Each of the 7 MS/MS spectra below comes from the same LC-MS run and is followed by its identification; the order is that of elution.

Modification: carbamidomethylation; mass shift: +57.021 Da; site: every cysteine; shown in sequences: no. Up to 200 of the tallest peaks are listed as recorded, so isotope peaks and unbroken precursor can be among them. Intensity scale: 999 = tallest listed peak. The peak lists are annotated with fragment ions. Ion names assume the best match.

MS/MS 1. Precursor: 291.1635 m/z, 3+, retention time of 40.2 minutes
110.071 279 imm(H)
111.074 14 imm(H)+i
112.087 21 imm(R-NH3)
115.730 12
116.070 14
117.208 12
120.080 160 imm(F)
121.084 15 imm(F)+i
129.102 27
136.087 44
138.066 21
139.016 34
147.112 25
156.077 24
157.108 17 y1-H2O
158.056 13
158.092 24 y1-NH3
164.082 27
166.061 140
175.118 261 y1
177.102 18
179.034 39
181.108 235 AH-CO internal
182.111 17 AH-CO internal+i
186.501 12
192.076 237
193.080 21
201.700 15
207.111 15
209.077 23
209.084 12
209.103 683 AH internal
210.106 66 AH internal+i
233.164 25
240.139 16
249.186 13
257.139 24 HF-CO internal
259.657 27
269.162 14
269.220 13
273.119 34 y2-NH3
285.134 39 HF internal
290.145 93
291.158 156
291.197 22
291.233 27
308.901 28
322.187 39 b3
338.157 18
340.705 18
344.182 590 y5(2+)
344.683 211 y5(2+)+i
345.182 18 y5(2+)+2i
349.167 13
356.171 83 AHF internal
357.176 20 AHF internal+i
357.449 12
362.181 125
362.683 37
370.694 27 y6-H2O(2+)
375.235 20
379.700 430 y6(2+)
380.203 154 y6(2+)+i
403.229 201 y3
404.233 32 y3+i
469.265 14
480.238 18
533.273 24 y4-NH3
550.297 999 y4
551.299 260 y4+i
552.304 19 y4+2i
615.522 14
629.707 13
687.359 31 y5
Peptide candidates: {"IAHFLDR": "98%"}
Modifications: none; Chemical formula: C40H62N12O10; Matched intensity: 77%; Protein: Eukaryotic translation initiation factor 3 subunit E (Eif3e, A0A8C2LQW5); Observed mass: 870.469 Da; Order not shown by the fragments: L5-D6

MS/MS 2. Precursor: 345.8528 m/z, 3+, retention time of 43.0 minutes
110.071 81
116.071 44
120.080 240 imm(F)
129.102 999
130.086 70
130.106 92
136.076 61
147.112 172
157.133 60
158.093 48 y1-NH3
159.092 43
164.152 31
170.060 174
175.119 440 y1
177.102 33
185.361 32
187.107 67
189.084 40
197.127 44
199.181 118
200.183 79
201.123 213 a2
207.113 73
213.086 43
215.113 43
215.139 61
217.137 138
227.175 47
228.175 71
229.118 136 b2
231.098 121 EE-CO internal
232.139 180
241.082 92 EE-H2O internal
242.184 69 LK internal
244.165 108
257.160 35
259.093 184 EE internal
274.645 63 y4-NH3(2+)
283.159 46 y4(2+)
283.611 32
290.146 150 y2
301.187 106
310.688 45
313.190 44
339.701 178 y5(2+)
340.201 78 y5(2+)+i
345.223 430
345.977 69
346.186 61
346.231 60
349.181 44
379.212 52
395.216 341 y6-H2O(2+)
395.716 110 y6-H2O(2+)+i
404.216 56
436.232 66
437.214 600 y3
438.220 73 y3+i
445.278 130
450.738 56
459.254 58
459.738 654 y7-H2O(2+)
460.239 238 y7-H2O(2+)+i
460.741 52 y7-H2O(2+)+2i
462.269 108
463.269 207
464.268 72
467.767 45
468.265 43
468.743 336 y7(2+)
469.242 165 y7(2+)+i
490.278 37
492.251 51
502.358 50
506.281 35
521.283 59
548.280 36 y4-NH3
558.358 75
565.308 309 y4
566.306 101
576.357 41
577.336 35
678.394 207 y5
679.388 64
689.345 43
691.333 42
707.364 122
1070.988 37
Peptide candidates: {"VEELKFDR": "99%"}
Modifications: none; Chemical formula: C46H74N12O15; Matched intensity: 48%; Observed mass: 1034.537 Da; Order not shown by the fragments: none

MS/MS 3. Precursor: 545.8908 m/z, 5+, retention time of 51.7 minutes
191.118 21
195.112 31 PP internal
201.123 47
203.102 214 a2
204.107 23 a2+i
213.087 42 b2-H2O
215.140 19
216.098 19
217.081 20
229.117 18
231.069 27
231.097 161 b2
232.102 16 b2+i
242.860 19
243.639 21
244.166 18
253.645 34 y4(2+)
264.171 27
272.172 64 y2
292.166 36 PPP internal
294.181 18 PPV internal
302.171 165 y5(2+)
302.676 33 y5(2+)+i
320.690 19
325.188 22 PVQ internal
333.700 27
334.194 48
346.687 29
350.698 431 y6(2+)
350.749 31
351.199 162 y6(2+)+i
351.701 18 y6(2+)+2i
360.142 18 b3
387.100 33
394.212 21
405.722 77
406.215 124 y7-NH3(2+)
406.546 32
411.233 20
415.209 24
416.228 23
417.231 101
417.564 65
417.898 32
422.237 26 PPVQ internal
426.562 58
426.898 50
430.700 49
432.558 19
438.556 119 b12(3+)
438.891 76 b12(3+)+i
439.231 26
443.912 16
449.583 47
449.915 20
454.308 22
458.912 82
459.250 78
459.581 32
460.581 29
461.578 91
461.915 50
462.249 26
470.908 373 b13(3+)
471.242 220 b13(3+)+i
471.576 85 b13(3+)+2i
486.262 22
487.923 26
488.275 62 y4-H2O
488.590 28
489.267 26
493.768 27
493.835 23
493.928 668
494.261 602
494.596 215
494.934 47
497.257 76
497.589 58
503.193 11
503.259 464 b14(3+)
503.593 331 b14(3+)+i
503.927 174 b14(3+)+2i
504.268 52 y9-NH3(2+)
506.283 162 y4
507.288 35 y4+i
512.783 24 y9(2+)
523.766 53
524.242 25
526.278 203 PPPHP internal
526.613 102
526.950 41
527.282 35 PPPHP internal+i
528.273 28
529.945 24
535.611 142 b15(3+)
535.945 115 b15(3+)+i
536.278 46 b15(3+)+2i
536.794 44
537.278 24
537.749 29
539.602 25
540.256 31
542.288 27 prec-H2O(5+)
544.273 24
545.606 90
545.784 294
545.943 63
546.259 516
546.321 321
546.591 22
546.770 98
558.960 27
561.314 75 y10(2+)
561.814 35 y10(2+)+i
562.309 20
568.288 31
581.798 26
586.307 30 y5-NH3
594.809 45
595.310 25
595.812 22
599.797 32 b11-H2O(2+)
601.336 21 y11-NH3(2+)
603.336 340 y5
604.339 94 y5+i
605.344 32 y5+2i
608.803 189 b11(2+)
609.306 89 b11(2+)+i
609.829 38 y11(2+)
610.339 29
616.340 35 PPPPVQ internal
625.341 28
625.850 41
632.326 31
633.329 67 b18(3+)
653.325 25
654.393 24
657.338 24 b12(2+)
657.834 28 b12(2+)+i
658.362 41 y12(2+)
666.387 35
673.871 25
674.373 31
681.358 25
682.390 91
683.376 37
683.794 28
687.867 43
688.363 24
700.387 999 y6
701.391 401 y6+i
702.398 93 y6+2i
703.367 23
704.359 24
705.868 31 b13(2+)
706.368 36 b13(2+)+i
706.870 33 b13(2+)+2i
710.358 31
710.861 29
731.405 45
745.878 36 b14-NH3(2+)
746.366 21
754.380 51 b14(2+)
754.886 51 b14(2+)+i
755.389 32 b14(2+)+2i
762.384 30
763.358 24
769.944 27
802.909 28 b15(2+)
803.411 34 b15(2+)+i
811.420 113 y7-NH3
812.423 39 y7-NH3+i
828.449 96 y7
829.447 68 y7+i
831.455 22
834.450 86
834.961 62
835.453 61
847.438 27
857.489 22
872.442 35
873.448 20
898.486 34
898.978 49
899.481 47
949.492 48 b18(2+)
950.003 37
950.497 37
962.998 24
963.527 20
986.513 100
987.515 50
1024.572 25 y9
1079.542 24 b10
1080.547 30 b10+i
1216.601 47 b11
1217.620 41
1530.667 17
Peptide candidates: {"TEEQGAPRPLHPPPPPPVQPPPHPR": "99%"}
Modifications: none; Chemical formula: C124H189N37O33; Matched intensity: 53%; Protein: Apoptotic chromatin condensation inducer in the nucleus (Acin1, A0A9J7F2V6); Observed mass: 2724.418 Da; Order not shown by the fragments: T1-E2, Q4-L10, P17-V18, P22-H23, P24-R25

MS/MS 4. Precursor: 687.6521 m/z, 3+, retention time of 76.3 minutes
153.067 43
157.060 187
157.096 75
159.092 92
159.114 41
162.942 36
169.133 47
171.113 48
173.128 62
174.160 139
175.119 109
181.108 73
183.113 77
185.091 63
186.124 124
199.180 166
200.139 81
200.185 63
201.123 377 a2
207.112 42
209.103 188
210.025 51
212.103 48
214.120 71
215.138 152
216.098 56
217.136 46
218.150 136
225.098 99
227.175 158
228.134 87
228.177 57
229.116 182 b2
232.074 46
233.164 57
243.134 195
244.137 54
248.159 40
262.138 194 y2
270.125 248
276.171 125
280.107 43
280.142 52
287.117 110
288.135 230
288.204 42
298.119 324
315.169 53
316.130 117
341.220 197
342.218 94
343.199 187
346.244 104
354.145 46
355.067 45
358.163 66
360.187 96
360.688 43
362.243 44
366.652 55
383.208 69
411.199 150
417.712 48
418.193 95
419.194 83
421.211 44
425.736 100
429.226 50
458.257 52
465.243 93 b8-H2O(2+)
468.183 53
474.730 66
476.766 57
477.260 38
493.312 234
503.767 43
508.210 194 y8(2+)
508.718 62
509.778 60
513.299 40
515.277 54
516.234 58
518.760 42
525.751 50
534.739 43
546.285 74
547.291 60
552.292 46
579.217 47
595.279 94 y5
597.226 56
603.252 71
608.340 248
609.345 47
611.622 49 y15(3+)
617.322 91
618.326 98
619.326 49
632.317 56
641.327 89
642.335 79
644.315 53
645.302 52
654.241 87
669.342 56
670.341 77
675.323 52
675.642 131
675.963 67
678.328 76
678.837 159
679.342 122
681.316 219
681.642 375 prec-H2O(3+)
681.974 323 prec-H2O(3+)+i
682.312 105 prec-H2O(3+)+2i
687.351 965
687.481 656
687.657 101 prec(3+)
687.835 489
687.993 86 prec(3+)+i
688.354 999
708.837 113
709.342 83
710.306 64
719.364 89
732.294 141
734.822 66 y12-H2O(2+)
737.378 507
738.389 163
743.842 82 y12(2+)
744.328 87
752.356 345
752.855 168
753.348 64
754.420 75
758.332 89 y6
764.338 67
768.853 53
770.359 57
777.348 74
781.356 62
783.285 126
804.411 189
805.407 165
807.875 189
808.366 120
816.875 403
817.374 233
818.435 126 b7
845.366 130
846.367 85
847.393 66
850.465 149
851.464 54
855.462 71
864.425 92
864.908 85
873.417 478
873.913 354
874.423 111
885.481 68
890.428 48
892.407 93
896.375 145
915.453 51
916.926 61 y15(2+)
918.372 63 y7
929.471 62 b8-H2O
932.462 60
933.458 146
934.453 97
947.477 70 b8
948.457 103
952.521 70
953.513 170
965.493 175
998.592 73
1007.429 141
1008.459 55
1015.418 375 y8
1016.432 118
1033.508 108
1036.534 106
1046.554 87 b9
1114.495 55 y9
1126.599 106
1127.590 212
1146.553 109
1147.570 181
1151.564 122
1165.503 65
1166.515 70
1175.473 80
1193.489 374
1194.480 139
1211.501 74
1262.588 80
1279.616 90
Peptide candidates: {"DIFKADKEVPCYAFDDK": "90%"}
Modifications: only the fixed ones; Chemical formula: C93H137N21O30S; Matched intensity: 13%; Observed mass: 2059.934 Da; Order not shown by the fragments: D1-I2, F3-A5, D6-K7, A13-D15, D16-K17

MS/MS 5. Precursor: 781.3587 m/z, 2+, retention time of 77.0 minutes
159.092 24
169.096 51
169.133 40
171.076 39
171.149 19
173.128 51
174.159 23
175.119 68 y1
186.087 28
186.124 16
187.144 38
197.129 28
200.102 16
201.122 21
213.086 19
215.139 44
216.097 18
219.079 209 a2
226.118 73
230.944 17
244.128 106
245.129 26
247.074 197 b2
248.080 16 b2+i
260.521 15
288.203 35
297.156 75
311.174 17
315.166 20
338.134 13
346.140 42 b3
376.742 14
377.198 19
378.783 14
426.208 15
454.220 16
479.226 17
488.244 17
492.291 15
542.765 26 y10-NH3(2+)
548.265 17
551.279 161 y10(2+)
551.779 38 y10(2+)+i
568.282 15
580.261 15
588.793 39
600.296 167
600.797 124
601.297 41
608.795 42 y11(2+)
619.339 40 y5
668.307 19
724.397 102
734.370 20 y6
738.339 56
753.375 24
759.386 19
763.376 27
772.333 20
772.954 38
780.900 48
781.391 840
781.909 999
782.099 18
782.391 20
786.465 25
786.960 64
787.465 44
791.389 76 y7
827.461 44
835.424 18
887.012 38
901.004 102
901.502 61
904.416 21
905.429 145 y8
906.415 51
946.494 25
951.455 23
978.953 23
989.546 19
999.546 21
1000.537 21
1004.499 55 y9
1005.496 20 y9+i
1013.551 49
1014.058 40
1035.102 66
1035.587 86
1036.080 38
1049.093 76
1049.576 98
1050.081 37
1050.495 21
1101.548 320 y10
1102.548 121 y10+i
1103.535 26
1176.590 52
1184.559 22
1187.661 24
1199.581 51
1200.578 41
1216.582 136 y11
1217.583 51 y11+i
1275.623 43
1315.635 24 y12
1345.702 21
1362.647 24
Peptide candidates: {"DMVDPVNGDTLTER": "99%"}
Modifications: none; Chemical formula: C63H104N18O26S; Matched intensity: 26%; Protein: Nitric oxide synthase-interacting protein (Nosip, G3ILN4); Observed mass: 1560.703 Da; Order not shown by the fragments: D1-M2, T10-E13

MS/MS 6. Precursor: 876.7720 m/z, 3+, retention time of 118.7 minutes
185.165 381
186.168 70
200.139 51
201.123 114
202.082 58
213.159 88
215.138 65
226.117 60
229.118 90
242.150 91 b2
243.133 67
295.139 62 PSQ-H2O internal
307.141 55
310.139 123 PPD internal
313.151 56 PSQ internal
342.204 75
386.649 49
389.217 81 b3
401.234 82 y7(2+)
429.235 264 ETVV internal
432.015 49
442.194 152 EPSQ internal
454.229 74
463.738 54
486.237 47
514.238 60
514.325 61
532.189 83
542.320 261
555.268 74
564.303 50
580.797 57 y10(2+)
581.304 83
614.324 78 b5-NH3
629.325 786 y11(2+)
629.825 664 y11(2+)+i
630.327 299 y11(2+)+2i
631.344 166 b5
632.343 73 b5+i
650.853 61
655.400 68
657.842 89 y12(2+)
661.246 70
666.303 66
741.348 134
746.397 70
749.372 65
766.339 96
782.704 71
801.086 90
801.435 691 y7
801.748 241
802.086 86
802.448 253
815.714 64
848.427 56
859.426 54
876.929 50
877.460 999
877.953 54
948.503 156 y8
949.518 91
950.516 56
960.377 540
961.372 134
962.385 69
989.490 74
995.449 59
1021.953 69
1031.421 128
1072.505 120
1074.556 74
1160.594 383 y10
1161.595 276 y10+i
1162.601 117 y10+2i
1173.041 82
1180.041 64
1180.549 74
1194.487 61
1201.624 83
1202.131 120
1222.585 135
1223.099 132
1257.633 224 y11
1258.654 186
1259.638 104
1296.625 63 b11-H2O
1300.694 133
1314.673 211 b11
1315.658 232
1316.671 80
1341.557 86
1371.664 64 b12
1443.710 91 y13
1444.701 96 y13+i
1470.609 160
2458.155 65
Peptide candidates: {"QLFLEPSQELEGPPDFPETVVTR": "90%"}
Modifications: none; Chemical formula: C119H182N28O39; Matched intensity: 41%; Observed mass: 2627.294 Da; Order not shown by the fragments: Q1-L2, L4-E5, P6-L10, P14-D15, P17-R23

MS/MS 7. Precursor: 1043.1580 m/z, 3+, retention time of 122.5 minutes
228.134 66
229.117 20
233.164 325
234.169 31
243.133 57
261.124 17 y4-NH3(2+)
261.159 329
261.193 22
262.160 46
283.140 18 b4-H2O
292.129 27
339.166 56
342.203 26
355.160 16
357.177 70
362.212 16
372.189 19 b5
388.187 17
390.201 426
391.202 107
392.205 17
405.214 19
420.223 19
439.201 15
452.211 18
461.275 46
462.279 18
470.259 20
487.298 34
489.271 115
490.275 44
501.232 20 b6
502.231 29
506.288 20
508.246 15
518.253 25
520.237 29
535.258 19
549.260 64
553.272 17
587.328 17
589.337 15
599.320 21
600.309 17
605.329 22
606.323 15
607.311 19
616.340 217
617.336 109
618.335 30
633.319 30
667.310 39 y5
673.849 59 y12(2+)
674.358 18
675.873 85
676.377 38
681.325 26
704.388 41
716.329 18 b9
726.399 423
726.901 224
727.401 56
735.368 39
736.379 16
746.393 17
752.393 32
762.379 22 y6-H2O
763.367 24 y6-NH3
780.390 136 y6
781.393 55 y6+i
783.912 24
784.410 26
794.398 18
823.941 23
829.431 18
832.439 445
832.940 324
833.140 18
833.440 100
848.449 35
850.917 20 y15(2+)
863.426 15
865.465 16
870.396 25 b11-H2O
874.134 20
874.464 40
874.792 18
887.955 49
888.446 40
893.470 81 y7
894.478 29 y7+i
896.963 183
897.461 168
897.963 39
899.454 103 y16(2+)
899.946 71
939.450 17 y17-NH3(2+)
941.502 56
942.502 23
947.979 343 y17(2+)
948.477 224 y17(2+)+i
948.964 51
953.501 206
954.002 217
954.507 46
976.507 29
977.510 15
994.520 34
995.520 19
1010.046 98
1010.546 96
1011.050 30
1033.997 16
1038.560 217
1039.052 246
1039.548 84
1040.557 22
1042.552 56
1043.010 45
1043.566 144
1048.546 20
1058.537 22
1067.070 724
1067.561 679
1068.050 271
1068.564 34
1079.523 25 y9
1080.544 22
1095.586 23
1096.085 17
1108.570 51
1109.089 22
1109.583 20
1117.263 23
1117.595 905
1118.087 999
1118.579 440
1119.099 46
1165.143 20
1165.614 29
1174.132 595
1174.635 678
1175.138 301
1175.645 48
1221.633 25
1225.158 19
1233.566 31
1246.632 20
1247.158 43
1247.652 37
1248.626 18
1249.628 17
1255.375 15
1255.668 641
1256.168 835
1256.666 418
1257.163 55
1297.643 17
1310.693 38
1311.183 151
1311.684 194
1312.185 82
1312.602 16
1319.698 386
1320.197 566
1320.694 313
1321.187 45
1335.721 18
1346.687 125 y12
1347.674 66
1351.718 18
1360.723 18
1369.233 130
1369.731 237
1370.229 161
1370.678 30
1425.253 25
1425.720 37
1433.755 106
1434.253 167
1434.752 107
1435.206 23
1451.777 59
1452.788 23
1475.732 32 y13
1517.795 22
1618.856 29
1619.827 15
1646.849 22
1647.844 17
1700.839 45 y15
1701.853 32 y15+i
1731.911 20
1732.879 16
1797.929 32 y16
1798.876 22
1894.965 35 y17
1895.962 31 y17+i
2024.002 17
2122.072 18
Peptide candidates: {"AAASAEAGSTASSGNPPPQEPGLGELLEEFSR": "90%"}
Modifications: none; Chemical formula: C132H207N37O51; Matched intensity: 8%; Protein: Myotubularin-related protein 14 (Mtmr14, G3GX87); Observed mass: 3126.452 Da; Order not shown by the fragments: A1-A5, A7-S9, T10-N15, P18-Q19, P21-L23, G24-E25, E28-R32
Probable co-eluting peptide: FLEVQYLTGGLIEPDTPGRVPLDEALQR (3+, m/z 1042.88): 261.16: b2, 390.20: b3, 487.30: y4, 489.27: b4, 616.34: y5, 941.50: y8, 994.52: b8, 1108.57: b10

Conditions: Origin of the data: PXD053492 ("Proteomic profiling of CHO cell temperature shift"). Sampled organism(s): Cricetulus griseus. The study asks how lowering culture temperature changes the proteome of a monoclonal antibody-producing CHO-K1 cell line. Shake-flask cultures were grown at 37 °C, and after 48 h some flasks were shifted to 31 °C while the others stayed at 37 °C. Cells were sampled for label-free LC-MS/MS proteomics. Cells were lysed in RIPA buffer with sonication, then digested with trypsin by semi-automated SP3. Peptides were separated by nano C18 reversed-phase LC with a 150 min gradient and analysed by Orbitrap DDA (top 20 HCD) in positive mode. Experimental condition: strain: CHO-K1 (monoclonal antibody producing); material: cells; medium: SFM-II; treatment: 37 °C (no shift). enzyme=trypsin. Acquired on Orbitrap Eclipse with HCD.